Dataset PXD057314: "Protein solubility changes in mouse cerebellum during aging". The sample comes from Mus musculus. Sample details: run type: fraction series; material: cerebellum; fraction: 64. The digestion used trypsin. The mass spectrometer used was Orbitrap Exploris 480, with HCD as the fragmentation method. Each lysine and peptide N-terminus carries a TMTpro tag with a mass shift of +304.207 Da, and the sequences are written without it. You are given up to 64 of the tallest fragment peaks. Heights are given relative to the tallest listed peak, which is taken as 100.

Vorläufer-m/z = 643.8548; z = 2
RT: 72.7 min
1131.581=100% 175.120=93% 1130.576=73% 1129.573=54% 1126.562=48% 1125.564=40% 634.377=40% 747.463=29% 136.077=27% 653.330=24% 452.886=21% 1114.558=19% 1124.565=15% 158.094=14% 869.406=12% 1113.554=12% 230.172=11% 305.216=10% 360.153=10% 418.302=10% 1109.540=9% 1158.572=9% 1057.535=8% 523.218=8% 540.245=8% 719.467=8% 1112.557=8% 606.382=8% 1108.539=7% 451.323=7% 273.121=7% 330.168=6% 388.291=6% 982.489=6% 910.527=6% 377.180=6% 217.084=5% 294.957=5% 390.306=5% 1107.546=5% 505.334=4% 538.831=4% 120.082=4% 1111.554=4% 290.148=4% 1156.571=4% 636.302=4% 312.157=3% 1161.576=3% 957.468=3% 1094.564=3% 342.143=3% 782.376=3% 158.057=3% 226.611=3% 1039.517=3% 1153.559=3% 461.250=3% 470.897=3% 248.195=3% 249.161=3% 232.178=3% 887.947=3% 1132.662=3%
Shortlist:
  LSEIYSDR - 0.99
Mods: only the fixed ones; Formula: C50[13C]7H92N12[15N]2O19; Mass error: +8.7 ppm; Share of listed intensity explained: 40%; Neutral mass: 1285.695 Da; Stretches of unproven order: none
Explained peaks: immonium Y (136.077), y1-NH3 (158.094), y1 (175.120), y2-NH3 (273.121), y2 (290.148), tag ion (305.216), int(SEI-H2O) (312.157), int(SEI) (330.168), y3-NH3 (360.153), y3 (377.180), a1 (390.306), b1 (418.302), b2 (505.334), y4-NH3 (523.218), y4 (540.245), a3 (606.382), b3 (634.377), y5-NH3 (636.302), y5 (653.330), a4 (719.467), b4 (747.463), y6 (782.376), y7 (869.406), b5 (910.527)